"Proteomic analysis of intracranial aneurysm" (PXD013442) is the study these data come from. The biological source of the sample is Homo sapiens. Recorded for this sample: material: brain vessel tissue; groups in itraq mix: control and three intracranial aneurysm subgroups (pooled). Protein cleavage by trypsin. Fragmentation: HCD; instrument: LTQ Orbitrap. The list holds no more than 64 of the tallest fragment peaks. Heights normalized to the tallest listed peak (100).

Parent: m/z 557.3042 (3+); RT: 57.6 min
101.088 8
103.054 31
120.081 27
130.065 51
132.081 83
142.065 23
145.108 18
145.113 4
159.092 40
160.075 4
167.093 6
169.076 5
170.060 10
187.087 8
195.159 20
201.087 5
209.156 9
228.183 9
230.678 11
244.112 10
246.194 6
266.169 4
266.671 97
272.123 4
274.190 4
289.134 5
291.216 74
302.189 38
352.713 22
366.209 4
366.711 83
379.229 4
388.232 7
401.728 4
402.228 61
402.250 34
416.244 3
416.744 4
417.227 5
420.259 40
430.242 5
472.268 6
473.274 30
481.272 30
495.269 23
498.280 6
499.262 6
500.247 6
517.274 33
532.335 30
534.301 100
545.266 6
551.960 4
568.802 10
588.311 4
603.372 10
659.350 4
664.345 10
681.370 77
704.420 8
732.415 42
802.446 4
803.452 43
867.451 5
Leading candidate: (+144.10)-K(+144.10)DAEAWFNEK(+144.10), probability 99%
Mods: an iTRAQ 4-plex tag on the N-terminus, an iTRAQ 4-plex tag on K1 and an iTRAQ 4-plex tag on K10
Chemical formula: C68[13C]9H116N17[15N]3O21
Precursor error: +4.2 ppm
Matched intensity: 67%
Cleavages seen: 9 of 9
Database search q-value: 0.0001
Neutral mass: 1668.891 Da
Residues the ladder does not order: none
Assigned peaks:
534.301 y3
266.671 b2++
366.711 b4++
681.370 y4
291.216 y1
402.228 b5++
803.452 b5
732.415 b4
159.092 W immonium
420.259 y2
302.189 b3++
402.250 y2-H2O
517.274 y3-NH3
532.335 b2
120.081 F immonium
495.269 b6++
145.108 cleaved tag
664.345 y4-NH3
603.372 b3
568.802 b7++
209.156 b1++
704.420 a4
867.451 y5
201.087 internal-AE
272.123 internal-AEA
274.190 y1-NH3